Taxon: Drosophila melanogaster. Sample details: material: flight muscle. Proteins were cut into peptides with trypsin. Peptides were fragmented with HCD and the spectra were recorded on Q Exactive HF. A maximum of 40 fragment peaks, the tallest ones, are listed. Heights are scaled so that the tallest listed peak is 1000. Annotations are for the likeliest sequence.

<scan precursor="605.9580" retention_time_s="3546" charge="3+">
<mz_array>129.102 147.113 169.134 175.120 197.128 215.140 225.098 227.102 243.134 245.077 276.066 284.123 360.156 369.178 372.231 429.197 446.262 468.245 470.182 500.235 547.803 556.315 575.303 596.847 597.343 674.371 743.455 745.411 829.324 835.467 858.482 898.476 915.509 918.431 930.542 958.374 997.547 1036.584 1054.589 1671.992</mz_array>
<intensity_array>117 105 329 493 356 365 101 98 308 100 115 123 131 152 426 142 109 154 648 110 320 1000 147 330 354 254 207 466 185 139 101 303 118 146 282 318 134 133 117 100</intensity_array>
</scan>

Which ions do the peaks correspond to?
mz,ion
129.102,y1-H2O
147.113,y1
225.098,b2
284.123,b5++
360.156,internal-PFD
429.197,internal-DEIA
446.262,y4
470.182,b4
575.303,y5
674.371,y6
745.411,y7
829.324,b7
958.374,b8

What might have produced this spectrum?
  HSMNPFDEIAVEEAVK - 0.99

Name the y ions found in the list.
y1, y4, y5, y6 and y7.

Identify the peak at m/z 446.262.
The peak at m/z 446.262 is assigned to y4, which represents the last 4 residues (EAVK), charge 1+.

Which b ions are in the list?
b2, b4, b5, b7 and b8.